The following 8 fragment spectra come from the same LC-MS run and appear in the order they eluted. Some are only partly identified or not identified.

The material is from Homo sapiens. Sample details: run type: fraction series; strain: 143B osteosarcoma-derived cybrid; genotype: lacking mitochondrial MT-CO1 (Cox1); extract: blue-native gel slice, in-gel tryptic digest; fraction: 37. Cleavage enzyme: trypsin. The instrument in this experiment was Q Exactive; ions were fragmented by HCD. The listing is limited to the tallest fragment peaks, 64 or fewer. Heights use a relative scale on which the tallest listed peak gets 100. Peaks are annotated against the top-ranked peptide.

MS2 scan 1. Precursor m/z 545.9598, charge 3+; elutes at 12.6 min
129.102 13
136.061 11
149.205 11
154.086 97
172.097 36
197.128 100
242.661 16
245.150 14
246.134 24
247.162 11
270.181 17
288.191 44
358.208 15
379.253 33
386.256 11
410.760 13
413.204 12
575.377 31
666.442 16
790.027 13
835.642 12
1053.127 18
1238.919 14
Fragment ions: nothing assigned
Match: unknown

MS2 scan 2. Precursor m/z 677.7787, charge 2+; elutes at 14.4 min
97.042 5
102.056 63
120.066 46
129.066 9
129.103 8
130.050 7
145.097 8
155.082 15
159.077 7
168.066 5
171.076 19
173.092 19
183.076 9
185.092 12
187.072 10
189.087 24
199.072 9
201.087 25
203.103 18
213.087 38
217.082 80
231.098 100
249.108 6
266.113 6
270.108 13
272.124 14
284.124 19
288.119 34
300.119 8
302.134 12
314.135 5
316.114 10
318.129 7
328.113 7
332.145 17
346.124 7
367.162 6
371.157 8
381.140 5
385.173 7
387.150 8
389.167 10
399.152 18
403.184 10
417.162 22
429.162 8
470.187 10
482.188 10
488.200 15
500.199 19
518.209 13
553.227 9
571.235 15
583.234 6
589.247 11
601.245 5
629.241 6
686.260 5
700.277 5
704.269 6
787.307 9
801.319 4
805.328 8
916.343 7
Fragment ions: 102.056 y1-H2O; 120.066 y1; 145.097 int. AT-CO; 155.082 int. AT-H2O; 159.077 int. DA-CO; 173.092 int. AT; 183.076 int. AE-H2O; 187.072 int. DA; 189.087 a2; 199.072 b2-H2O; 201.087 int. AE; 217.082 b2; 231.098 y2-H2O; 249.108 y2; 270.108 b3-H2O; 272.124 int. AEA; 284.124 int. EAT-H2O; 288.119 b3; 300.119 int. TDT-H2O; 302.134 int. EAT; 316.114 int. DAE; 318.129 int. TDT; 328.113 int. DTE-H2O; 332.145 y3-H2O; 346.124 int. DTE; 387.150 int. DAEA; 389.167 a4; 399.152 b4-H2O; 403.184 y4-H2O; 417.162 b4; 470.187 b5-H2O; 488.200 b5; 571.235 b6-H2O; 589.247 b6; 686.260 b7-H2O; 704.269 b7; 787.307 b8-H2O; 805.328 b8
Match: TDAEATDTEATET [99%]

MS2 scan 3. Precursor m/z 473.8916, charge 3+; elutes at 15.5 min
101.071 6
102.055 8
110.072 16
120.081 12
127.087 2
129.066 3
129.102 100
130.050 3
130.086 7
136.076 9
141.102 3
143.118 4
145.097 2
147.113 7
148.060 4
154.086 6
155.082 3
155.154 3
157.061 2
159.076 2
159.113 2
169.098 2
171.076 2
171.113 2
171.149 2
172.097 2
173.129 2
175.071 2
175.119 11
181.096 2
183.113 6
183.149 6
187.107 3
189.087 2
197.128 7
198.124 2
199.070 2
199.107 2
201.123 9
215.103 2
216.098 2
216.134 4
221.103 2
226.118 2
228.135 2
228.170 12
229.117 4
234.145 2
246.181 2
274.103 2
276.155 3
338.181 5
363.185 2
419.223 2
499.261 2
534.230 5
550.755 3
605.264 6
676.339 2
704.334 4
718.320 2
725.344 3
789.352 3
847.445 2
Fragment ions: nothing assigned
Match: unknown

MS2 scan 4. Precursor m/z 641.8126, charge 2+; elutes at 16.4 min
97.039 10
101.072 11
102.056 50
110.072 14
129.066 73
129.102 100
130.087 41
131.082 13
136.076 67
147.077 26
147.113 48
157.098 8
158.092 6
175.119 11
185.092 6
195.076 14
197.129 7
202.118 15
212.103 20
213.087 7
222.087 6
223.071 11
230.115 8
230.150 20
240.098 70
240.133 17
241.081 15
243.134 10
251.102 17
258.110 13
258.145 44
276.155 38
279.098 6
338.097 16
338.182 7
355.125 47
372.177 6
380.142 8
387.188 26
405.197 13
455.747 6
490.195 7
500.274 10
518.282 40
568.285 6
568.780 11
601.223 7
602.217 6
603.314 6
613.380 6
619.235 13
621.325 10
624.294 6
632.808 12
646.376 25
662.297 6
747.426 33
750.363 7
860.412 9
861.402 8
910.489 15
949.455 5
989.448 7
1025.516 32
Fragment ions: 101.072 Q immonium; 102.056 a1; 129.102 y1-H2O; 130.087 y1-NH3; 136.076 Y immonium; 147.113 y1; 230.115 a2; 230.150 int. TK; 240.098 b2-H2O; 241.081 b2-NH3; 243.134 int. LE; 251.102 int. DY-CO; 258.110 b2; 258.145 y2-H2O; 276.155 y2; 279.098 int. DY; 355.125 b3-H2O; 372.177 int. LEE; 387.188 y3-H2O; 405.197 y3; 455.747 y7++; 500.274 y4-H2O; 518.282 y4; 568.285 y9-H2O++; 568.780 y9-NH3++; 619.235 b5-H2O; 632.808 parent-H2O++; 646.376 y5; 747.426 y6; 860.412 b7-H2O; 861.402 b7-NH3; 910.489 y7; 989.448 b8-H2O; 1025.516 y8
Match: EQDYTKLEEK [99%]

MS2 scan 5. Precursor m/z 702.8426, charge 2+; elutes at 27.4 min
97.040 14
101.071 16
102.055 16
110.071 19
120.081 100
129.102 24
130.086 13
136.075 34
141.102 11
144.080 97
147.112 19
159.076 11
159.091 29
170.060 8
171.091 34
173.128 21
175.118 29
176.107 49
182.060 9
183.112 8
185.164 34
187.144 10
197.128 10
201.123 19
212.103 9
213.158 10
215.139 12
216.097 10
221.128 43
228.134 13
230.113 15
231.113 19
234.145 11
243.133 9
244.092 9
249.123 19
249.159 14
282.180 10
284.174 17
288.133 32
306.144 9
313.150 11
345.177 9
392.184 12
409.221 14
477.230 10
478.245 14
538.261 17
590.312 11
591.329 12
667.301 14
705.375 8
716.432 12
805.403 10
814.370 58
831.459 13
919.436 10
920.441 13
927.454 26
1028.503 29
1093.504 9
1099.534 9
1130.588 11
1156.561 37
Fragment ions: 102.055 E immonium; 120.081 F immonium; 136.075 Y immonium; 175.118 y1; 212.103 int. TGA-H2O; 221.128 a2; 230.113 int. TGA; 231.113 b2-H2O; 249.123 b2; 288.133 b3-H2O; 306.144 b3; 409.221 y3; 538.261 y4; 667.301 y5; 814.370 y6; 927.454 y7; 1028.503 y8; 1099.534 y9; 1156.561 y10
Match: FTGATIFEEYAR [99%]

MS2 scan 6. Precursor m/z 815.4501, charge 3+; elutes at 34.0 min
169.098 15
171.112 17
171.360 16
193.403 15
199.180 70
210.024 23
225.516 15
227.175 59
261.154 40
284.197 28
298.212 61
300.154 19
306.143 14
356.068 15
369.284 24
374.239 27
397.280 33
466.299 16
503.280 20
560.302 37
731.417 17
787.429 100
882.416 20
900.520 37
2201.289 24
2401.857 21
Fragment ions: 171.112 int. AV; 199.180 a2; 227.175 b2; 261.154 y2; 284.197 int. IAV; 298.212 b3; 300.154 int. IGE; 306.143 int. TGF; 369.284 a4; 374.239 y3; 397.280 b4; 503.280 y4; 560.302 y5; 787.429 y8; 900.520 y9
Match: LIAVIGDEDTVTGFLLGGIGELNK [90%]

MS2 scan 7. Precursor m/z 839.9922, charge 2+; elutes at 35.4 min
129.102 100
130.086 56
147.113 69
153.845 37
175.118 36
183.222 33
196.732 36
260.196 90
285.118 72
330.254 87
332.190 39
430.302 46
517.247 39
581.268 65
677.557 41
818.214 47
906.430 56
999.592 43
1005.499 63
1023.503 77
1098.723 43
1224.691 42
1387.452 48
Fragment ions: nothing assigned
Match: not identified

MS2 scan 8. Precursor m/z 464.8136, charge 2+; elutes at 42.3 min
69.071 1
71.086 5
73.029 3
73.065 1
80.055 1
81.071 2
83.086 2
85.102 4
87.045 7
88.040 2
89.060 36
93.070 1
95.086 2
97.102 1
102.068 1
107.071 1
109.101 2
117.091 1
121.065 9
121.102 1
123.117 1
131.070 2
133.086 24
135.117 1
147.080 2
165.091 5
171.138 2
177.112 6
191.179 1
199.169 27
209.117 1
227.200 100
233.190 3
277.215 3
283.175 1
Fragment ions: nothing assigned
Match: not identified